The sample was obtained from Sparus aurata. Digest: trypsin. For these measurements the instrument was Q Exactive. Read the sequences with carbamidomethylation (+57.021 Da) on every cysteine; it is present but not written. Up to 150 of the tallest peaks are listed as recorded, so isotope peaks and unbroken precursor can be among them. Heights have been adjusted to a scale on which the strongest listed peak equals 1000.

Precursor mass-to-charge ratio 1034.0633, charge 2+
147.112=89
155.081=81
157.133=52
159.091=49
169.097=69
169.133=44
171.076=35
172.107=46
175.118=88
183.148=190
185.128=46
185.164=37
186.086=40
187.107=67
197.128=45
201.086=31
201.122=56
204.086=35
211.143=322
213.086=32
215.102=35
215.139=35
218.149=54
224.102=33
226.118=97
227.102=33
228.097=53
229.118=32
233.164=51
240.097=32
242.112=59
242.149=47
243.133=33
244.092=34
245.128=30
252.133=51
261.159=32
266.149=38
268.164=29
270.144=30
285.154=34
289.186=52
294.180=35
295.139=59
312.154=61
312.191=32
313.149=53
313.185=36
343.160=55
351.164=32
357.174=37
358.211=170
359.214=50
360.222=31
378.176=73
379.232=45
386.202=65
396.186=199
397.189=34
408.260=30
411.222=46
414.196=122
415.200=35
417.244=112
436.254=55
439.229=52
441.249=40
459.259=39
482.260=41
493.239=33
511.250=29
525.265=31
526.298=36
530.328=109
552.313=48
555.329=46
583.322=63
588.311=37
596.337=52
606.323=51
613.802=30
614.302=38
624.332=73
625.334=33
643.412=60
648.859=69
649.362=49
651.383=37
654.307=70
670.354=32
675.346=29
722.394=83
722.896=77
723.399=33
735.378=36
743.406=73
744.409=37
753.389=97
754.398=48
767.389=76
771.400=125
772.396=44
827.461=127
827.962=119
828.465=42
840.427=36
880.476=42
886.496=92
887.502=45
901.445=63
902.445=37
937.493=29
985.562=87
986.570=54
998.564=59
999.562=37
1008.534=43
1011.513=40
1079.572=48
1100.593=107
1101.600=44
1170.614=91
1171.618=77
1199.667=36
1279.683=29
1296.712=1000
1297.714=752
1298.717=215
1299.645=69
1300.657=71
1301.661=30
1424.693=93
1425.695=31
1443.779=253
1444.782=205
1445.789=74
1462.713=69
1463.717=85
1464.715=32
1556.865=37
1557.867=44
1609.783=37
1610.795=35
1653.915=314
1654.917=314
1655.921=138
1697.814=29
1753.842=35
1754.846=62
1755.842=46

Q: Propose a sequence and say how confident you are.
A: TSGPAPLFPVDVNEILGAAAK (prob. 99%)

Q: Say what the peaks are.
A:
y1 147.112
internal GP 155.081
internal PA 169.097
internal PV-CO 169.133
b2-H2O 171.076
internal PL-CO 183.148
internal VD-CO 187.107
internal PV 197.128
y2-NH3 201.122
internal PL 211.143
internal VD 215.102
internal EI-CO 215.139
y2 218.149
internal SGP-H2O 224.102
internal GPA 226.118
b3-H2O 228.097
internal LF-CO 233.164
internal SGP 242.112
internal LGA 242.149
internal EI 243.133
internal NE 244.092
internal FP 245.128
internal LF 261.159
internal PAP 266.149
y3 289.186
internal PVD 312.154
internal SGPA 313.149
internal LGAA 313.185
b4 343.160
internal NEI 357.174
internal PLF 358.211
internal PLF 13C 359.214
y4 360.222
internal PAPL 379.232
a5 386.202
b5-H2O 396.186
b5-H2O 13C 397.189
internal PVDV 411.222
b5 414.196
b5 13C 415.200
y5 417.244
b6-H2O 493.239
b6 511.250
internal PVDVN 525.265
internal PAPLF 526.298
y6 530.328
a7 596.337
b7-H2O 606.323
b7 624.332
b7 13C 625.334
y7 643.412
y13++ 648.859
y13++ 13C 649.362
internal PVDVNE 654.307
y14++ 722.394
y14++ 13C 722.896
y14++ 13C2 723.399
a8 743.406
a8 13C 744.409
b8-H2O 753.389
b8-H2O 13C 754.398
b8 771.400
y16++ 827.461
y16++ 13C 827.962
y16++ 13C2 828.465
y9 886.496
y9 13C 887.502
y10 985.562
y10 13C 986.570
y11 1100.593
y11 13C 1101.600
y12 1199.667
y13-NH3 1279.683
y13 1296.712
y13 13C 1297.714
y13 13C2 1298.717
b14 1424.693
b14 13C 1425.695
y14 1443.779
y14 13C 1444.782
y14 13C2 1445.789
y15 1556.865
y15 13C 1557.867
y16 1653.915
y16 13C 1654.917
y16 13C2 1655.921

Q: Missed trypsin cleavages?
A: Zero missed sites.

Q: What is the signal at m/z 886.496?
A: m/z 886.496 is y9: the last 9 residues (NEILGAAAK), charge 1+.

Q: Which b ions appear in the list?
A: b4, b5, b6, b7, b8 and b14.

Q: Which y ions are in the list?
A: y1, y2, y3, y4, y5, y6, y7, y9, y10, y11, y12, y13, y14, y15 and y16.